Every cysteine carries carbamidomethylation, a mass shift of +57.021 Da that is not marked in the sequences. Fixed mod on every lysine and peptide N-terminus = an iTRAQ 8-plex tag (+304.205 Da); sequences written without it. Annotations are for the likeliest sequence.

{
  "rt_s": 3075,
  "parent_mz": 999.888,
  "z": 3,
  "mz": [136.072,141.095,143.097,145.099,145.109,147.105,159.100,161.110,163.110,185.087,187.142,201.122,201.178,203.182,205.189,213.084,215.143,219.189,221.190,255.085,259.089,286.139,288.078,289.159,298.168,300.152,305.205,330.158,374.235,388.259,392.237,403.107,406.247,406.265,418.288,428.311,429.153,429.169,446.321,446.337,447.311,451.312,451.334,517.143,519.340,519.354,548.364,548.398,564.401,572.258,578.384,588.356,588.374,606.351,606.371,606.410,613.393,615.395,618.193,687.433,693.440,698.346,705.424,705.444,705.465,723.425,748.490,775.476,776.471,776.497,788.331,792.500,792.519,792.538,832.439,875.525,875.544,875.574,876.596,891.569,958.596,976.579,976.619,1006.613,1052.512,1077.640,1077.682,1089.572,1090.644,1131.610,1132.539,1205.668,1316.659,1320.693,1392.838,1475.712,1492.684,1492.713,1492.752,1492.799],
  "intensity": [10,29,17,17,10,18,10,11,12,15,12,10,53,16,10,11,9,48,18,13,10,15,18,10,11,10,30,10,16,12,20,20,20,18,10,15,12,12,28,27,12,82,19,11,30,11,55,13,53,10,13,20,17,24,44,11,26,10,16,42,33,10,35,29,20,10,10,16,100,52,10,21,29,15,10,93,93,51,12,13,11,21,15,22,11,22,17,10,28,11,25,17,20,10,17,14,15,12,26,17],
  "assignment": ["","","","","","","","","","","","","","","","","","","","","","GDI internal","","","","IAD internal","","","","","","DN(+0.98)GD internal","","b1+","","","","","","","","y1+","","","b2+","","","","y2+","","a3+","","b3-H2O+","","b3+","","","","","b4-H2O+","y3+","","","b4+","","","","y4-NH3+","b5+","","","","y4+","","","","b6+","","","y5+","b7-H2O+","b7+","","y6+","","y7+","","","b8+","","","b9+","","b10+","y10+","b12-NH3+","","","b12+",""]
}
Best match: TLSVAVTNDN(+0.98)GDITTIADVVELK
Probability correct: 98%
Modified residues: deamidation on N10
Elemental formula: C116[13C]14H221N31[15N]2O46
Monoisotopic mass: 2996.6379 Da
Matched intensity: 39%
Bonds covered: 19 of 22
Protein: Legume lectin domain-containing protein (Ahy_A09g041436, A0A445BCS4)
Position in protein: 198-220
Precursor neutral mass: 2996.642 Da

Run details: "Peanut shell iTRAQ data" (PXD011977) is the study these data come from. The sample originates from Arachis hypogaea. Recorded for this sample: run type: fraction series; material: shell; extract: high-pH reversed-phase peptide fraction; itraq channels: mixed treatment conditions. Cleaved with trypsin. Instrument of acquisition: TripleTOF 5600.